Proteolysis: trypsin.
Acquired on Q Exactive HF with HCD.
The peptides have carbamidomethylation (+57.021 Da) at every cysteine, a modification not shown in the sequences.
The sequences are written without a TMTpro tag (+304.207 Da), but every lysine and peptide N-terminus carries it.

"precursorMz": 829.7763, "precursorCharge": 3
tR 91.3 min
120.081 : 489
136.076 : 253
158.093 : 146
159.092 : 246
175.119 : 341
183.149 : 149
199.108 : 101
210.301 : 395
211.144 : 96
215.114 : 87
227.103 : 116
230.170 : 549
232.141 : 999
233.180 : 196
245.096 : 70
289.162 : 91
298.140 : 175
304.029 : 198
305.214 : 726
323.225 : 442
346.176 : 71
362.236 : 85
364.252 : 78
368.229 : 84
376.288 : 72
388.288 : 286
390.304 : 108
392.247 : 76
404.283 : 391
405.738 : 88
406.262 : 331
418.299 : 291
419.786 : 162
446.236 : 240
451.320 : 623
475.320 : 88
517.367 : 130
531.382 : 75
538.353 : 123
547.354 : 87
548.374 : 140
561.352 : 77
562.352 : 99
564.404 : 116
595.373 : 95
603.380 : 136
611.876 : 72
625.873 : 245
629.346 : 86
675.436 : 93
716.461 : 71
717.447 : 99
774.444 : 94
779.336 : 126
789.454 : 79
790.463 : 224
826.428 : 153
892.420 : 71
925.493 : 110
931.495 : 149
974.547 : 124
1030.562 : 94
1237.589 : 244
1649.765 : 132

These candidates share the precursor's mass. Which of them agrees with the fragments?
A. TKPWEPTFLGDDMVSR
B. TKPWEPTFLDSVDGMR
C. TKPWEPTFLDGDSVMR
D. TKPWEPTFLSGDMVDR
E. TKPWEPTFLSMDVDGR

E, TKPWEPTFLSMDVDGR. Matched b and y ions by option: 9 for A, 9 for B, 9 for C, 9 for D and 11 for E.

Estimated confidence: almost certain, 99%
Peak labels: imm(F) 120.081 | y1-NH3+ 158.093 | imm(W) 159.092 | y1+ 175.119 | y2-NH3+ 215.114 | y2+ 232.141 | intact tag 305.214 | internal-PTF 346.176 | b1+ 406.262 | b2++ 419.786 | y4+ 446.236 | b4++ 561.352 | b5++ 625.873 | y7+ 779.336 | b8-H2O++ 789.454 | y8+ 892.420 | y11+ 1237.589 | y14+ 1649.765